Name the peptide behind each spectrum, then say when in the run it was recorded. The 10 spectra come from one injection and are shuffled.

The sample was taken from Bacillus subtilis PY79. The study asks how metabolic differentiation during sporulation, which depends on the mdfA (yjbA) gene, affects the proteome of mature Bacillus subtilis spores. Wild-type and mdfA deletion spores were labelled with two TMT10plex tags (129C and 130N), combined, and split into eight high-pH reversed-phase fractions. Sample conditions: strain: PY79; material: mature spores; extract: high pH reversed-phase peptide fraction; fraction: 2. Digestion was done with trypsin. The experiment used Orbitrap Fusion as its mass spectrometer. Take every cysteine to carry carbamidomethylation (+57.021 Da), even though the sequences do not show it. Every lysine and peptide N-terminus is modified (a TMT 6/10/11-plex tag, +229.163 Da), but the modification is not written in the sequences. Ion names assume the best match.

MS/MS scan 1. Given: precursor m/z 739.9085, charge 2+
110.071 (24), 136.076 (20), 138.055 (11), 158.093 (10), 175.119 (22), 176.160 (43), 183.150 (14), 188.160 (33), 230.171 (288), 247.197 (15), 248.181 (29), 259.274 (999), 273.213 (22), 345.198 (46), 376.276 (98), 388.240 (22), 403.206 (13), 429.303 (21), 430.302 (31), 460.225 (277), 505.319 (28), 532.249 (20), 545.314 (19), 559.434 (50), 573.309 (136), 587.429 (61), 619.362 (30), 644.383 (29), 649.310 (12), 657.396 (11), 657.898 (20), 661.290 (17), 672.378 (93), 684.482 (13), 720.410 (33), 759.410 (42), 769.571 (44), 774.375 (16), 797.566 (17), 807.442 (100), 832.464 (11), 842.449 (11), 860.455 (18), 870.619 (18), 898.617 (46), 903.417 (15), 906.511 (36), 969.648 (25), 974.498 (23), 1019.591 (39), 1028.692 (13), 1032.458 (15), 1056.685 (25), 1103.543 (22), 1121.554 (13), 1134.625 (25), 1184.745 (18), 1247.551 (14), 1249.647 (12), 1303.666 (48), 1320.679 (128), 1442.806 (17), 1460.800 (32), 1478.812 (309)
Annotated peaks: y1 +K at 376.276 | y2 +E at 505.319 | y3 +N at 619.362 | y4 +T at 720.410 | y5 +S at 807.442 | y6 +V at 906.511 | y7 +L at 1019.591 | y8 +D at 1134.625 | b1 +D at 345.198 | b2 +D at 460.225 | b3 +L at 573.309 | b4 +V at 672.378 | b5 +S at 759.410 | b6 +T at 860.455 | b7 +N at 974.498 | b8 +E at 1103.543 | b6-H2O at 842.449 | a3 at 545.314 | a4 at 644.383 | a6 at 832.464 | precursor at 1478.812 | whole tag at 230.171
Peptide call: DDLVSTNEK [99%]
Likely co-fragmented peptide: KPITASQEELEENNR [z=3] - y1 at 175.119 | y3 at 403.206 | y4 at 532.249 | y5 at 661.290 | b2 at 684.482 | y6 at 774.375 | b3 at 797.566 | b4 at 898.617 | y7 at 903.417 | b5 at 969.648 | y8 at 1032.458 | b6 at 1056.685 | b7 at 1184.745 | y10 at 1247.551
RT: 38.5 min

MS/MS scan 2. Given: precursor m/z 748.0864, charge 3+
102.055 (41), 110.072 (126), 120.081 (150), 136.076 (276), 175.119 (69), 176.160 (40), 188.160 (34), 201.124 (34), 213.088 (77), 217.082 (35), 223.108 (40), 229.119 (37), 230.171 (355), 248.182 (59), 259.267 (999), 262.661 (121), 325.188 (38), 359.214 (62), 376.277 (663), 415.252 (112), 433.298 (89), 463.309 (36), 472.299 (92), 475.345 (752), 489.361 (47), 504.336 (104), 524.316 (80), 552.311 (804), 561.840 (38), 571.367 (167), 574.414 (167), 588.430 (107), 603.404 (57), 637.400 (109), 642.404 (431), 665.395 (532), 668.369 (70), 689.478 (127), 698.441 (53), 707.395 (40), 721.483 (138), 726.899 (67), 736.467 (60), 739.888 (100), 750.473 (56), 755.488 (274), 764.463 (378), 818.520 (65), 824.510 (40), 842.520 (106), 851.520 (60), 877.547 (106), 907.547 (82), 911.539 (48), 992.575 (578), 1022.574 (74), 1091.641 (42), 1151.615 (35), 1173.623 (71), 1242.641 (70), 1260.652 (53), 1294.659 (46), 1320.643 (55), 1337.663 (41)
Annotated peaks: y1 +K at 376.277 | y2 +V at 475.345 | y3 +V at 574.414 | y4 +F at 721.483 | y6 +GE at 907.547 | y7 +D at 1022.574 | y8 +E at 1151.615 | b2 +GQ at 415.252 | b3 +H at 552.311 | b4 +I at 665.395 | b5 +V at 764.463 | b6 +L at 877.547 | b7 +D at 992.575 | b8 +V at 1091.641 | a3 at 524.316 | a4 at 637.400 | a5 at 736.467 | int LD-CO at 201.124 | int LD at 229.119 | immonium E at 102.055 | immonium H at 110.072 | immonium F at 120.081 | whole tag at 230.171
Peptide call: GQHIVLDVEDGEFVVK [99%]
Likely co-fragmented peptide: EIVAISSEDSYETIVK [z=3] - b2 at 472.299 | b3 at 571.367 | y3 at 588.430 | b4 at 642.404 | y4 at 689.478 | b5 at 755.488 | y5 at 818.520 | b6 at 842.520 | b9 at 1173.623 | b10 at 1260.652
RT: 76.3 min

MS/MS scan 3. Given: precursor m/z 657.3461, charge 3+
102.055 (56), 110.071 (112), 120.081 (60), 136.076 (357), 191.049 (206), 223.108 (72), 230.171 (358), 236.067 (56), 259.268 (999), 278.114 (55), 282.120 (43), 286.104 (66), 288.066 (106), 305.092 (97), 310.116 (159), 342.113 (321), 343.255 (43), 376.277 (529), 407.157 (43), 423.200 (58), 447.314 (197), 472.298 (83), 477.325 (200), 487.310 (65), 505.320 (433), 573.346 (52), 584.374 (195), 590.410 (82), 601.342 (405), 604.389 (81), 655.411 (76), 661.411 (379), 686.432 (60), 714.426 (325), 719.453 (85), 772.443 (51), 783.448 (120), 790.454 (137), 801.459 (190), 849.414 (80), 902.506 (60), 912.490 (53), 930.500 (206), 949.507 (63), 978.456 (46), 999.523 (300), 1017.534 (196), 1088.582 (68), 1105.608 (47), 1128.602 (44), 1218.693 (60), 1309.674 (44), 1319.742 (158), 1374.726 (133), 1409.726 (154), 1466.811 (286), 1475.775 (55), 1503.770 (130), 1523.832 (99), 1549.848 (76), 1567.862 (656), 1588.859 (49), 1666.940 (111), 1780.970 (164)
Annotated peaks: y1 +K at 376.277 | y2 +E at 505.320 | y3 +V at 604.389 | y4 +G at 661.411 | y5 +E at 790.454 | b1 +L at 343.255 | b2 +E at 472.298 | b3 +E at 601.342 | b4 +I at 714.426 | b5 +S at 801.459 | b6 +E at 930.500 | b7 +S at 1017.534 | y2-H2O at 487.310 | y5-H2O at 772.443 | b5-H2O at 783.448 | b6-H2O at 912.490 | b7-H2O at 999.523 | a3 at 573.346 | a4 at 686.432 | a6 at 902.506 | immonium E at 102.055 | immonium Y at 136.076 | whole tag at 230.171
Peptide call: LEEISESYEGVEK [90%]
RT: 64.9 min

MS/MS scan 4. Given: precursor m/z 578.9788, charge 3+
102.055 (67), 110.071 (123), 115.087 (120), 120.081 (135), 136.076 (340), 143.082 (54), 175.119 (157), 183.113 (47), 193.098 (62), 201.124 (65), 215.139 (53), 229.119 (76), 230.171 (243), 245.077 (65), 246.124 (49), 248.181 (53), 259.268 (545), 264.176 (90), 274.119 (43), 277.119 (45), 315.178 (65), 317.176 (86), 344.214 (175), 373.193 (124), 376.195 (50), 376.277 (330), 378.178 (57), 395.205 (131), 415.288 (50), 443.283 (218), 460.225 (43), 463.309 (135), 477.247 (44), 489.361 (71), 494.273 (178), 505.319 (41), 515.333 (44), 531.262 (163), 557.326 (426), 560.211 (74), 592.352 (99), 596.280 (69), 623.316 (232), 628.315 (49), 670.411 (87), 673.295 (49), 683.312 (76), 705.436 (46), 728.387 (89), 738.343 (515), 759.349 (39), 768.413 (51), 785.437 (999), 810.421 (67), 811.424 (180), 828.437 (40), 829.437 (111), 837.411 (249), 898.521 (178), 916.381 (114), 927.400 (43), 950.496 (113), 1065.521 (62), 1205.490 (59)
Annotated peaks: y1 +R at 175.119 | y3 +GY at 395.205 | y4 +V at 494.273 | y5 +E at 623.316 | y6 +D at 738.343 | y7 +V at 837.411 | y8 +L at 950.496 | y9 +D at 1065.521 | b1 +N at 344.214 | b2 +V at 443.283 | b3 +N at 557.326 | b4 +L at 670.411 | b5 +D at 785.437 | b6 +L at 898.521 | y3-NH3 at 378.178 | y4-NH3 at 477.247 | b5-NH3 at 768.413 | a2 at 415.288 | int LD-CO at 201.124 | int LD at 229.119 | int DE at 245.077 | immonium E at 102.055 | immonium Y at 136.076 | whole tag at 230.171
Peptide call: NVNLDLVDEVGYR [99%]
RT: 74.5 min

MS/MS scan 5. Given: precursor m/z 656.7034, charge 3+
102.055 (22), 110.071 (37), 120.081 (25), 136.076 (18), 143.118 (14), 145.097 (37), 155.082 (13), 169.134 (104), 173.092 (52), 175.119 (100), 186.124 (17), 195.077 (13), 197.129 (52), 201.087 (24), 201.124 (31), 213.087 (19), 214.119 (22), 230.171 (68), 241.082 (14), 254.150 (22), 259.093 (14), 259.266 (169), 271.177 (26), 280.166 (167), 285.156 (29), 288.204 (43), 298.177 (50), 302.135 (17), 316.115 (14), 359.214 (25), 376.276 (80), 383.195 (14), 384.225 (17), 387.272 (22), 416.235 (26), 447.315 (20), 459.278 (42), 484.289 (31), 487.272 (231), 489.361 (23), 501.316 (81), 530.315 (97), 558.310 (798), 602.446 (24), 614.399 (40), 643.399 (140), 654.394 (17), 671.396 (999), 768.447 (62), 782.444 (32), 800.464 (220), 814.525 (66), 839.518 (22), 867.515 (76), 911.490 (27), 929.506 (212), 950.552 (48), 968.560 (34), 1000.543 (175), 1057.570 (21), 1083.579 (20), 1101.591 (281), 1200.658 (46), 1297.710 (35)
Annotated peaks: y1 +R at 175.119 | y2 +I at 288.204 | y3 +V at 387.272 | y4 +N at 501.316 | y5 +I at 614.399 | y7 +EG at 800.464 | y8 +E at 929.506 | y9 +A at 1000.543 | y10 +T at 1101.591 | y11 +V at 1200.658 | y12 +P at 1297.710 | b1 +E at 359.214 | b2 +G at 416.235 | b3 +A at 487.272 | b4 +A at 558.310 | b5 +L at 671.396 | b6 +P at 768.447 | b7 +V at 867.515 | b8 +T at 968.560 | y2-NH3 at 271.177 | y4-NH3 at 484.289 | y6-NH3 at 654.394 | y8-H2O at 911.490 | y10-H2O at 1083.579 | b8-H2O at 950.552 | a3 at 459.278 | a4 at 530.315 | a5 at 643.399 | a7 at 839.518 | int TA-CO at 145.097 | int TA-H2O at 155.082 | int PV-CO at 169.134 | int TA at 173.092 | int NV-CO at 186.124 | int PV at 197.129 | int AE at 201.087 | int VT at 201.124 | int NV at 214.119 | int EE-H2O at 241.082 | int EE at 259.093 | int PVT-H2O at 280.166 | int GIN at 285.156 | int PVT at 298.177 | int TAE at 302.135 | int EEG at 316.115 | int GINV at 384.225 | immonium E at 102.055 | whole tag at 230.171
Peptide call: EGAALPVTAEEGINVIR [99%]
RT: 72.0 min

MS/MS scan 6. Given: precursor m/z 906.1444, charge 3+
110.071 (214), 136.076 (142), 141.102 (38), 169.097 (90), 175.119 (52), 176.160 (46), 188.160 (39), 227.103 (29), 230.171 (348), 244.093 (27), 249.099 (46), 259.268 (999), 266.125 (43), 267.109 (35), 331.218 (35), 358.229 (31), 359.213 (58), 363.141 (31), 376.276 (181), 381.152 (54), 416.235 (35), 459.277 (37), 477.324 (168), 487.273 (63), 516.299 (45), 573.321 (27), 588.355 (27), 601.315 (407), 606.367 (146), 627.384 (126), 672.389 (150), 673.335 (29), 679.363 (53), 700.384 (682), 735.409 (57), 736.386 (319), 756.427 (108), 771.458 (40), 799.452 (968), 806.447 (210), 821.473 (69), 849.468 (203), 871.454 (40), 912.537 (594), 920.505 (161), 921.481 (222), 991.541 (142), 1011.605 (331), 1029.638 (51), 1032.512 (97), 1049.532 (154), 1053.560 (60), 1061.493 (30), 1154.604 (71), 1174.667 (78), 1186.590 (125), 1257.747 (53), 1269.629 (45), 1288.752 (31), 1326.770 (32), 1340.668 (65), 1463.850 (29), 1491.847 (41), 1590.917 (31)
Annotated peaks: y1 +K at 376.276 | y2 +T at 477.324 | y3 +E at 606.367 | y4 +E at 735.409 | y5 +A at 806.447 | y6 +D at 921.481 | y7 +Q at 1049.532 | y8 +H at 1186.590 | b1 +E at 359.213 | b2 +G at 416.235 | b3 +A at 487.273 | b4 +N at 601.315 | b5 +V at 700.384 | b6 +V at 799.452 | b7 +I at 912.537 | b8 +V at 1011.605 | b9 +Y at 1174.667 | y3-H2O at 588.355 | y7-NH3 at 1032.512 | a1 at 331.218 | a3 at 459.277 | a4 at 573.321 | a5 at 672.389 | a6 at 771.458 | int NE at 244.093 | int EH-H2O at 249.099 | int HQ at 266.125 | int EH at 267.109 | int NEH-H2O at 363.141 | int NEH at 381.152 | immonium H at 110.071 | immonium Y at 136.076 | whole tag at 230.171
Peptide call: EGANVVIVYLNEHQDAEETK [99%]
RT: 73.3 min

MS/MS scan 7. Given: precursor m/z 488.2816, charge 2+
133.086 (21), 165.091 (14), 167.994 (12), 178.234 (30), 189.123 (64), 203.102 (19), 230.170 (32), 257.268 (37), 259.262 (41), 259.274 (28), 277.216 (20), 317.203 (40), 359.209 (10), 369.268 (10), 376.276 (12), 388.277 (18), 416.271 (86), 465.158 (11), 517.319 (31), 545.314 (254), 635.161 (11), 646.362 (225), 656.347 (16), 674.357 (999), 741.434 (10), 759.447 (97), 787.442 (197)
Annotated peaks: y2 +LG at 189.123 | b1 +S at 317.203 | b2 +V at 416.271 | b3 +E at 545.314 | b4 +E at 674.357 | b5 +L at 787.442 | b4-H2O at 656.347 | a2 at 388.277 | a3 at 517.319 | a4 at 646.362 | a5 at 759.447 | whole tag at 230.170
Peptide call: SVEELLG [95%]
RT: 120.0 min

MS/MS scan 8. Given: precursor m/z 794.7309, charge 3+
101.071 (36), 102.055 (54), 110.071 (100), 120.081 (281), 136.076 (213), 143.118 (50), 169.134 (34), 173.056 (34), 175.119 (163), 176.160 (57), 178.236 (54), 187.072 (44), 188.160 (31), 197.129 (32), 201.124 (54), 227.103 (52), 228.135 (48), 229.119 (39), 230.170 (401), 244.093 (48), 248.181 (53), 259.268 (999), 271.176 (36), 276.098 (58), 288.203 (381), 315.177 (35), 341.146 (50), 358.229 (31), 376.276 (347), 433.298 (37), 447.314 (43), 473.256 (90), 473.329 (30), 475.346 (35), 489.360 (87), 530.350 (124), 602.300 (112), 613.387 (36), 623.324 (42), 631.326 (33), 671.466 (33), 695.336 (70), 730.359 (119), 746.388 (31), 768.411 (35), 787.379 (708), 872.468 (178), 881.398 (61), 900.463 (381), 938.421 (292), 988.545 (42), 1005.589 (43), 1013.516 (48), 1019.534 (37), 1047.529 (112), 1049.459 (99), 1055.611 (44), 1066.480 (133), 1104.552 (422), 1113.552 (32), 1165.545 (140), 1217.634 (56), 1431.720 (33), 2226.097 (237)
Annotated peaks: y1 +R at 175.119 | y2 +L at 288.203 | y5 +YED at 695.336 | y7 +GE at 881.398 | y8 +G at 938.421 | y9 +Q at 1066.480 | y10 +V at 1165.545 | b1 +Q at 358.229 | b2 +D at 473.256 | b3 +E at 602.300 | b4 +Q at 730.359 | b5 +G at 787.379 | b6 +L at 900.463 | b7 +F at 1047.529 | b8 +G at 1104.552 | b9 +I at 1217.634 | y2-NH3 at 271.176 | y9-NH3 at 1049.459 | a6 at 872.468 | a7 at 1019.534 | int GE at 187.072 | int DL-CO at 201.124 | int VQ at 228.135 | int DL at 229.119 | int GGE at 244.093 | immonium Q at 101.071 | immonium E at 102.055 | immonium F at 120.081 | immonium Y at 136.076 | whole tag at 230.170
Peptide call: QDEQGLFGIVQGGEYEDLR [99%]
RT: 83.2 min

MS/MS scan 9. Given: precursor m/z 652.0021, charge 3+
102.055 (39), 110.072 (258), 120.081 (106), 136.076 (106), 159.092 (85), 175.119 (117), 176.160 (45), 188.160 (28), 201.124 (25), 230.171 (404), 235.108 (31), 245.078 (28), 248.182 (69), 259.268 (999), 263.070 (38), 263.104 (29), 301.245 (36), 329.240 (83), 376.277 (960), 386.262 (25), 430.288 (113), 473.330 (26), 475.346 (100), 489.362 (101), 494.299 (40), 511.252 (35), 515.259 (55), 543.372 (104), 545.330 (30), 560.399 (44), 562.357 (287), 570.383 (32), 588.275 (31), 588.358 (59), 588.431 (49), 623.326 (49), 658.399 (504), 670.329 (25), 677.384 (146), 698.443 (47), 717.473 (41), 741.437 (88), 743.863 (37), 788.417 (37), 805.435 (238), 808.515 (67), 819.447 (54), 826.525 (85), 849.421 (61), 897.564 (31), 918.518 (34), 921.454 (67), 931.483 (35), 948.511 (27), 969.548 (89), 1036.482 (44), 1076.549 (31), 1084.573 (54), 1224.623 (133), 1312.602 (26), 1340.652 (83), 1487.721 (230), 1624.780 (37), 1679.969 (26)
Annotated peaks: y1 +K at 376.277 | y2 +W at 562.357 | y3 +D at 677.384 | y5 +DE at 921.454 | y6 +D at 1036.482 | b1 +V at 329.240 | b2 +T at 430.288 | b3 +L at 543.372 | b4 +D at 658.399 | b5 +M[Oxidation] at 805.435 | b6 +L at 918.518 | y2-NH3 at 545.330 | y4-H2O at 788.417 | b5-CH4SO at 741.437 | b7-CH4SO at 969.548 | b8-CH4SO at 1084.573 | a1 at 301.245 | immonium E at 102.055 | immonium W at 159.092 | whole tag at 230.171
Peptide call: VTLDM[Oxidation]LDDEDWK [99%]
RT: 76.8 min

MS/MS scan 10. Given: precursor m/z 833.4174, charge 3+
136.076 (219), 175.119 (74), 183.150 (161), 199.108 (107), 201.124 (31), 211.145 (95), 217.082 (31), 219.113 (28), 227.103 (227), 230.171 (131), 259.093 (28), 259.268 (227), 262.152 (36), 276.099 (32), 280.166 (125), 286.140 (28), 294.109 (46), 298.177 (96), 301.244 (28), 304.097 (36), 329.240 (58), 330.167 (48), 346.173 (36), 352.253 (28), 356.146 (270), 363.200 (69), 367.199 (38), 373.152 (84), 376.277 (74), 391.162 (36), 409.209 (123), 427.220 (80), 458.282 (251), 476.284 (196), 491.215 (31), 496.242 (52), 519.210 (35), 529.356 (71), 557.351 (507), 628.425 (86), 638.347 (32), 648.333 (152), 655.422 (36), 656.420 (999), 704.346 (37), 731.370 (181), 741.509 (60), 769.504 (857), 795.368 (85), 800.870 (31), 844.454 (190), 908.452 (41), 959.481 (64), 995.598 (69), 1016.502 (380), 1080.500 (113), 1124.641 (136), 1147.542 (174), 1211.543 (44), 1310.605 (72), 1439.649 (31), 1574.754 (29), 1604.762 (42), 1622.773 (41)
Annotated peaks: y1 +R at 175.119 | y2 +S at 262.152 | y3 +T at 363.200 | y4 +I at 476.284 | y6 +GD at 648.333 | y7 +M[Oxidation] at 795.368 | y8 +I at 908.452 | y10 +GD at 1080.500 | y11 +M at 1211.543 | b1 +V at 329.240 | b2 +E at 458.282 | b3 +V at 557.351 | b4 +V at 656.420 | b5 +I at 769.504 | b7 +PE at 995.598 | b8 +E at 1124.641 | y3-NH3 at 346.173 | y7-CH4SO at 731.370 | y8-CH4SO at 844.454 | y9-CH4SO at 959.481 | y10-CH4SO at 1016.502 | y11-CH4SO at 1147.542 | y12-CH4SO at 1310.605 | y13-CH4SO at 1439.649 | a1 at 301.244 | a3 at 529.356 | a4 at 628.425 | a5 at 741.509 | int IP-CO at 183.150 | int PE-CO at 199.108 | int IP at 211.145 | int PE at 227.103 | int EE at 259.093 | int GDI at 286.140 | int MGD at 304.097 | int DIT at 330.167 | int PEE at 356.146 | int PEEY at 519.210 | immonium Y at 136.076 | whole tag at 230.171
Peptide call: VEVVIPEEYMGDIM[Oxidation]GDITSR [99%]
RT: 93.1 min